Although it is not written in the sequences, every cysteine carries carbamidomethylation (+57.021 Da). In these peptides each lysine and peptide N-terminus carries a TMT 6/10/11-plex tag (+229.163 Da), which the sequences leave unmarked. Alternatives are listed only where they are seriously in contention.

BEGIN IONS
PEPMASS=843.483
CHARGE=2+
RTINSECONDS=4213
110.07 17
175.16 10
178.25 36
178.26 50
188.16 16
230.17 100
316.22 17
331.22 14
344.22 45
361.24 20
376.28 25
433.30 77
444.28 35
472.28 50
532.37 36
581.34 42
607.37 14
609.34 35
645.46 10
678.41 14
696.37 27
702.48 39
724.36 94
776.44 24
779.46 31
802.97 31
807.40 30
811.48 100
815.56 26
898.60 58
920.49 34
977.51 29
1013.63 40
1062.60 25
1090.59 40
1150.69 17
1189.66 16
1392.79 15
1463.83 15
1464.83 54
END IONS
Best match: NQHDM[Oxidation]LGLVGK
Assignment confidence: 99%
Chemical formula: C67[13C]8H126N18[15N]2O21S
Calculated monoisotopic mass: 1684.9336 Da
Matched intensity: 74%
Bond coverage: 10 of 10
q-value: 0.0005
Observed mass: 1684.951 Da
Labelled peaks: y1 at 376.28, y2 at 433.30, y3 at 532.37, y4 at 645.46, y5 at 702.48, y6 at 815.56, b1 at 344.22, b2 at 472.28, b3 at 609.34, b4 at 724.36, y7-CH4SO at 898.60, y8-CH4SO at 1013.63, y9-CH4SO at 1150.69, b5-CH4SO at 807.40, b6-CH4SO at 920.49, b7-CH4SO at 977.51, b8-CH4SO at 1090.59, b9-CH4SO at 1189.66, a1 at 316.22, a2 at 444.28, a3 at 581.34, a4 at 696.37, precursor-CH4SO++ at 811.48, Imm-H at 110.07, cleaved tag at 230.17

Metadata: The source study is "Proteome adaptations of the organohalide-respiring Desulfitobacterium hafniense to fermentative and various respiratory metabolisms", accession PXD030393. The biological material was derived from Desulfitobacterium hafniense DCB-2. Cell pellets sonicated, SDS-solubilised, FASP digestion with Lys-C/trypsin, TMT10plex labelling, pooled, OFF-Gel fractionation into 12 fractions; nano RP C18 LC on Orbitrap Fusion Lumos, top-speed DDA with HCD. Sample details: strain: DCB-2; material: cells; extract: OFF-Gel peptide fraction; fraction: 09. Peptides were generated by digestion with trypsin. Acquisition: HCD on Orbitrap Fusion Lumos.